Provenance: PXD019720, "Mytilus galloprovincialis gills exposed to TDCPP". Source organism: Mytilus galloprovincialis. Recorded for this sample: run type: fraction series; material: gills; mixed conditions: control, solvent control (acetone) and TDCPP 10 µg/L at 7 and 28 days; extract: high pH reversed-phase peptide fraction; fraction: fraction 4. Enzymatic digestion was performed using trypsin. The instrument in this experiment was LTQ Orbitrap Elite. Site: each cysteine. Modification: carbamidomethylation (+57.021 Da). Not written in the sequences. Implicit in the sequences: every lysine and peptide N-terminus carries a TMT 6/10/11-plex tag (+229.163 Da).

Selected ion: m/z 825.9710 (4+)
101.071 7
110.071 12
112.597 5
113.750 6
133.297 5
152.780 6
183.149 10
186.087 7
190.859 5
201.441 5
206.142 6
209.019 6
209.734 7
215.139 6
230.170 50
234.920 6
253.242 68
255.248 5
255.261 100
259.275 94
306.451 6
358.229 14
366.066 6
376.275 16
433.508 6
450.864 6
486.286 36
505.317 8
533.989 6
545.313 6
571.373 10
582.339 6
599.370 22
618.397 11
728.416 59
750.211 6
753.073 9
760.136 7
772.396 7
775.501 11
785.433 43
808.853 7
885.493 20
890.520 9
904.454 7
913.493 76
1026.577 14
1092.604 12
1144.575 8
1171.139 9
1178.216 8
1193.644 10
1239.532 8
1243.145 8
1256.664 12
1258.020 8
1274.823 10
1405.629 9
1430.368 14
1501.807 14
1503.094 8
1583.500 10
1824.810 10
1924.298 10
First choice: QQLEGQLTENTLVKEELDRLEK
Reliability: 0.99
Modifications: only the fixed ones
Calculated mass: 3299.8545 Da
Share of listed intensity explained: 40%
Protein match: Prefoldin 6 subunit (AM593_07439, A0A3R5Q1M5)
Residues: 9-30
Taxon: Mytilus galloprovincialis
Order taken from the database: T8-E9, N10-R19
Peak labels:
mz,ion
376.275,y1
505.317,y2
618.397,y3
358.229,b1
486.286,b2
599.370,b3
728.416,b4
785.433,b5
913.493,b6
1026.577,b7
1256.664,b9
582.339,b3-NH3
571.373,a3
885.493,a6
101.071,imm. Q
230.170,whole tag